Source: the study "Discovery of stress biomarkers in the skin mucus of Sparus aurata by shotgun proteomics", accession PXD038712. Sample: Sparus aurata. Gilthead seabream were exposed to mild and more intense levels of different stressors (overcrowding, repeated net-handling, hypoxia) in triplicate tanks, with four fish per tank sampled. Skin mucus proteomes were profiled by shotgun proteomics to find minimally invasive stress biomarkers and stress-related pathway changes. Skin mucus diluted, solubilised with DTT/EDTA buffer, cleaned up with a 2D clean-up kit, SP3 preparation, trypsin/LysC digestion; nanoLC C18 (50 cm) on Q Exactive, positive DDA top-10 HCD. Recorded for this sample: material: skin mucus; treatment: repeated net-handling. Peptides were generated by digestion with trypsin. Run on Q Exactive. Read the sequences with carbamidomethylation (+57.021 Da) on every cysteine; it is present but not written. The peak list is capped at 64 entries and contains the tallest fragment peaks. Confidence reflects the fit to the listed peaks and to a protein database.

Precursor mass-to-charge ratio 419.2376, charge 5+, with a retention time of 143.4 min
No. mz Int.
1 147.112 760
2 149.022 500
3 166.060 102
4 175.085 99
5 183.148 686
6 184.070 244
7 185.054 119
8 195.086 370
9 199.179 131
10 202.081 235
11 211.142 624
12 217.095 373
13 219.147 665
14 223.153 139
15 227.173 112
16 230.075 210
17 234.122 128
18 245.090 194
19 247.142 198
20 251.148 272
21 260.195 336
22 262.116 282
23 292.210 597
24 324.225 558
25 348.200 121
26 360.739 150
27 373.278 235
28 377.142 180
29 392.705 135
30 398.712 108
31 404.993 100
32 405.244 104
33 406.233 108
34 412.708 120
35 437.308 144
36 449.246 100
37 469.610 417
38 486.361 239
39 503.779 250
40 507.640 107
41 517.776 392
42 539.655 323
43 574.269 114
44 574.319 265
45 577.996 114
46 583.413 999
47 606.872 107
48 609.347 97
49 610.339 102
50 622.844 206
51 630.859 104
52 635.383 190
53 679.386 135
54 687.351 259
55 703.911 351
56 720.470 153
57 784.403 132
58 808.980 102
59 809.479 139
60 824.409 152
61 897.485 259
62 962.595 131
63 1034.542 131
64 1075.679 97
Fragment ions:
583.413 y5
147.112 y1
219.147 a2
292.210 y5++
324.225 internal-PLL
469.610 y12+++
703.911 y12++
260.195 y2
539.655 y14+++
486.361 y4
373.278 y3
247.142 b2
635.383 y11++
377.142 internal-FND
720.470 y6
360.739 y6++
437.308 internal-PLLI
809.479 y14++ iso1
962.595 y8
348.200 internal-PIH
577.996 y15+++
606.872 y10++
808.980 y14++
1075.679 y9
Best candidate: VFNDPIHGHLELHPLLIK 90%
Modified residues: none | Backbone bonds with an ion: 14 of 17 | Measured neutral mass: 2091.152 Da | Order taken from the database: V1-F2, P5-I6, E11-L12